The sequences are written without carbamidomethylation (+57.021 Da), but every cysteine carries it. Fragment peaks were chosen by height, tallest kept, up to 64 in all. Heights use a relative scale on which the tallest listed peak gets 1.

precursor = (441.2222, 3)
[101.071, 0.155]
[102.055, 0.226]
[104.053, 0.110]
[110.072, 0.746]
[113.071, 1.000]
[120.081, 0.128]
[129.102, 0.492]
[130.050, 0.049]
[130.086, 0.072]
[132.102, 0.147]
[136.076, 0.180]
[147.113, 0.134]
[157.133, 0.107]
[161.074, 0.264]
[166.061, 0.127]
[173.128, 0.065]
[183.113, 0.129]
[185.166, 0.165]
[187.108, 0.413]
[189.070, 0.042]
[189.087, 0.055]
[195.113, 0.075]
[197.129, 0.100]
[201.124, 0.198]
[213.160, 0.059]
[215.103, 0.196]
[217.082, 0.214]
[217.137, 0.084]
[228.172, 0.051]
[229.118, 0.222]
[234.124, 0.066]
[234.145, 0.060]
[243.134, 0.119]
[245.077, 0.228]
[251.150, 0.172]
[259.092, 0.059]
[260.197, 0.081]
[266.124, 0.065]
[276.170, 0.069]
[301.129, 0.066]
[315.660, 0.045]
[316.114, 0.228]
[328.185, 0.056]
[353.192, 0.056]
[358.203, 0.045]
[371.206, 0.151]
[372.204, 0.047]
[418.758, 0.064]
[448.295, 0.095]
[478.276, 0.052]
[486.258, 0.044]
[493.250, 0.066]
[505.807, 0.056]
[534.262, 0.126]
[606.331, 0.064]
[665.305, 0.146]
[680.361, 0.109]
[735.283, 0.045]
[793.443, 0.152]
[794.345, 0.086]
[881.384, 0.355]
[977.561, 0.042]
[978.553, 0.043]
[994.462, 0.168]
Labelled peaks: 147.113 [y1+], 234.145 [y2+], 371.206 [y3+], 534.262 [y4+], 665.305 [y5+], 794.345 [y6+], 881.384 [y7+], 994.462 [y8+], 229.118 [b2+], 328.185 [b3+], 129.102 [y1-H2O+], 130.086 [y1-NH3+], 353.192 [y3-H2O+], 201.124 [a2+], 102.055 [imm(E)], 104.053 [imm(M)], 110.072 [imm(H)], 136.076 [imm(Y)]
Match: LDVLSEMYHSK
Conf.: 99%
Calculated mass: 1320.6384 Da | Explained intensity: 38% | Cleavages seen: 9 of 10 | Protein match: Ribosome-binding ATPase YchF (ychF, B0M8Y9) | Precursor neutral mass: 1320.645 Da | Residues whose order the peaks leave open: L1-D2

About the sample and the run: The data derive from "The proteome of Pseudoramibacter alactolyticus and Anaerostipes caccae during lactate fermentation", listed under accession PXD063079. Organisms in this study: Anaerostipes caccae and Pseudoramibacter alactolyticus. Conditions of this sample: material: cells; time: mid-exponential phase. For digestion, trypsin was used. These are HCD spectra acquired on Q Exactive.